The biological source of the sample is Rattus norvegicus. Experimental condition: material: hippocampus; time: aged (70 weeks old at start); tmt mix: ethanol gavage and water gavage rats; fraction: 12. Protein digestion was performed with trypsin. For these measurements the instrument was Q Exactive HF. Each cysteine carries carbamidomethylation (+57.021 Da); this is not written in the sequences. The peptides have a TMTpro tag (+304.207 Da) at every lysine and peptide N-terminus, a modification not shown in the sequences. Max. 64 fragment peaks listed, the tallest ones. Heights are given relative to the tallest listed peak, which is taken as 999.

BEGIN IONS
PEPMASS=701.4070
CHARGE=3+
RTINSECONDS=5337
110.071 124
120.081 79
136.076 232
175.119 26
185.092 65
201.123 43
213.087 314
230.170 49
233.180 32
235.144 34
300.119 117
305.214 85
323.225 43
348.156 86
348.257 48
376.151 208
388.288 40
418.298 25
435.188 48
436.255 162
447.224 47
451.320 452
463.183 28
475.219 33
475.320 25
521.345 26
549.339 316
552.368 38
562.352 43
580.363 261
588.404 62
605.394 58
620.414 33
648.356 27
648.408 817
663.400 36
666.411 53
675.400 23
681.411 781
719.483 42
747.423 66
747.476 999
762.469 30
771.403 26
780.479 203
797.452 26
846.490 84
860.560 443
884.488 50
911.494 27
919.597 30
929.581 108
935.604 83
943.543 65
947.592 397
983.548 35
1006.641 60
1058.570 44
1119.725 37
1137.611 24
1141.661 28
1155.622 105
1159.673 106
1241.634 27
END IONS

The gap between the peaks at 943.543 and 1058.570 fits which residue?
The distance between the peaks is 115.027, which fits the residue mass of aspartate (D), 115.027.

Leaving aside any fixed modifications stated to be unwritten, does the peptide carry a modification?
No, none to report.

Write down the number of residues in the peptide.
The peptide has 13 residues.

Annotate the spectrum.
- 747.476: b4+
- 648.408: b3+
- 681.411: y3+
- 451.320: y1+
- 860.560: b5+
- 947.592: b6+
- 549.339: b2+
- 213.087: internal PD
- 580.363: y2+
- 136.076: immonium Y
- 376.151: internal PDY
- 780.479: y4+
- 436.255: b1+
- 300.119: internal SPD
- 929.581: b6-H2O+
- 1159.673: b8+
- 1155.622: y7+
- 305.214: cleaved tag
- 185.092: internal SP
- 943.543: y5+
- 1058.570: y6+
- 562.352: y2-H2O+
- 201.123: internal LS
- 719.483: a4+
- 663.400: y3-H2O+
- 620.414: a3+
- 475.219: internal PDYV
- 919.597: a6+
- 762.469: y4-H2O+
- 463.183: internal SPDY
- 1141.661: b8-H2O+
- 521.345: a2+
- 1137.611: y7-H2O+

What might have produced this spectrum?
* MIVVLSPDYVTEK (almost certain, 99%)

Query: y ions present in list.
y1, y2, y3, y4, y5, y6 and y7.

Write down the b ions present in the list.
b1, b2, b3, b4, b5, b6 and b8.